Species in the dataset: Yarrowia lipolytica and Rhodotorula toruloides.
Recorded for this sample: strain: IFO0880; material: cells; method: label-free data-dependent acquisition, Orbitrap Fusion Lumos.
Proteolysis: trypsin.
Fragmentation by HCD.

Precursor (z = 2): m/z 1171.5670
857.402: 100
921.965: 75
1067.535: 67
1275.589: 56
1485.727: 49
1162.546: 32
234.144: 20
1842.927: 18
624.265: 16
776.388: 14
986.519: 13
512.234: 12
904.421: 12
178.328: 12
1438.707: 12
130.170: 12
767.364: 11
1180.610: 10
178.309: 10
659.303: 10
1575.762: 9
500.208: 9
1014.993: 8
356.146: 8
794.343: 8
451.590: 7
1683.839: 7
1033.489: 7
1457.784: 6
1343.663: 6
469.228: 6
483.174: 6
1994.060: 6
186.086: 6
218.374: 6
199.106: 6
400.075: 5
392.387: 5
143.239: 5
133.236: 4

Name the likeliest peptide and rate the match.
  GQQGEPGLHEEIPIPTFYDSK	firm, 99%

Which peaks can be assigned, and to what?
234.144 y2; 512.234 y4; 659.303 y5; 857.402 y7; 1067.535 y9; 1180.610 y10; 1438.707 y12; 1575.762 y13; 1842.927 y16; 921.965 y16^2+; 1014.993 y18^2+; 186.086 b2; 500.208 b5; 767.364 b8; 904.421 b9; 1275.589 b12; 1485.727 b14; 1683.839 b16; 1162.546 prec-H2O^2+; 199.106 int(PT); 469.228 int(EEIP); 624.265 int(PTFYD)

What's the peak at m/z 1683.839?
m/z 1683.839 = b16; the first 16 residues (GQQGEPGLHEEIPIPT), charge 1+.